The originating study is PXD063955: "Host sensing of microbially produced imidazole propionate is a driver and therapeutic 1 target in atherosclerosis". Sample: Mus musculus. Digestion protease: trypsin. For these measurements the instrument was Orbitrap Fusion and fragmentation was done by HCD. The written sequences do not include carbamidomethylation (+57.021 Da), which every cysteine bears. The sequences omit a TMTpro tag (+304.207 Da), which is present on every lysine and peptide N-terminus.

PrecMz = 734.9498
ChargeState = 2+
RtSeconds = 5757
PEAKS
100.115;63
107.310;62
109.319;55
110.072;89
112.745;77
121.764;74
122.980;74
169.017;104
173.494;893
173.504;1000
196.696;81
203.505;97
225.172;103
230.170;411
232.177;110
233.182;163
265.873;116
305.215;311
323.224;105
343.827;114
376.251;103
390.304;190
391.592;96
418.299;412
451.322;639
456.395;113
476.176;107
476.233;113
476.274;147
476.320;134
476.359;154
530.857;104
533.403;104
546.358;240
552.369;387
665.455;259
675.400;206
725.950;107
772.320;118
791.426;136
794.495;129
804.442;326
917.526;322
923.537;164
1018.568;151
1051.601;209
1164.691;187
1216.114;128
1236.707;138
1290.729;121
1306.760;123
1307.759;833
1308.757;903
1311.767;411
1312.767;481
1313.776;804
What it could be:
* LQEEITK | 98%
Mods: only the fixed ones
Elemental formula: C53[13C]14H115N11[15N]4O20
Monoisotopic mass: 1467.8794 Da
Error: +3.8 ppm
Bonds covered: 6 of 6
Order not fixed by the main ion series: none
Matched peaks:
whole tag 305.215
a1 390.304
b1 418.299
y1 451.322
b2 546.358
y2 552.369
y3 665.455
b3 675.400
prec-H2O++ 725.950
y4 794.495
b4 804.442
b5 917.526
y5 923.537
b6 1018.568
y6 1051.601